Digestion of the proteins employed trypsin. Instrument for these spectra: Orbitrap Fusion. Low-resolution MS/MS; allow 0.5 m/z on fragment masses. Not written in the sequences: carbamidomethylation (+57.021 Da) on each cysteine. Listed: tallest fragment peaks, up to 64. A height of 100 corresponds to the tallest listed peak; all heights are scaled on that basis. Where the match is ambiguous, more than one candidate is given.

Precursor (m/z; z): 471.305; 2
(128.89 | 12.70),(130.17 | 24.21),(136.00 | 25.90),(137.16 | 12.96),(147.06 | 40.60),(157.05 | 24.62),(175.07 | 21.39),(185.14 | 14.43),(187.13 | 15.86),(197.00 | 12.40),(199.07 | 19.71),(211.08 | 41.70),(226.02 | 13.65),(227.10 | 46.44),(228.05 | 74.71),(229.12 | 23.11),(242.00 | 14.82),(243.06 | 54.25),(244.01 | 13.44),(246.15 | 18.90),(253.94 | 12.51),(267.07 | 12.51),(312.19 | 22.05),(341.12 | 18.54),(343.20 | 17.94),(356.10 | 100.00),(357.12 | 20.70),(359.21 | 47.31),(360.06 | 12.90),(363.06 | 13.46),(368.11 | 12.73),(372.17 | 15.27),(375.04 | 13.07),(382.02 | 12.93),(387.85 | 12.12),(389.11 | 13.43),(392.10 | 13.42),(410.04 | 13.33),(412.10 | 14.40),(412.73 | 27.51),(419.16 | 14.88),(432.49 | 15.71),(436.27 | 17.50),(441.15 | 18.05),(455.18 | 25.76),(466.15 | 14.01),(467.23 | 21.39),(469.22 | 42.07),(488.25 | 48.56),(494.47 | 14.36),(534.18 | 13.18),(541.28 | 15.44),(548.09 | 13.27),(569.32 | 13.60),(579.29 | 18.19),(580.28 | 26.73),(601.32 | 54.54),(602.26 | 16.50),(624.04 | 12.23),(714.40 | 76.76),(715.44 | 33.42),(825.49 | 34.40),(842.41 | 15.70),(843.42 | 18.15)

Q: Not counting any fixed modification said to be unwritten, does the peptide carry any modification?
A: No reportable modification.

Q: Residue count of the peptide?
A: It has 8 residues.

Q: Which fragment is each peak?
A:
m/z 147.06: y1 +K
m/z 246.15: y2 +V
m/z 359.21: y3 +L
m/z 488.25: y4 +E
m/z 601.32: y5 +L
m/z 714.40: y6 +I
m/z 842.41: y7 +Q
m/z 228.05: b2 +VQ
m/z 341.12: b3 +I
m/z 825.49: y7-NH3
m/z 211.08: b2-NH3
m/z 436.27: b4-H2O
m/z 360.06: y3 iso1
m/z 602.26: y5 iso1
m/z 715.44: y6 iso1

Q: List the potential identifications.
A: VQILELVK
Chance of being right: 99%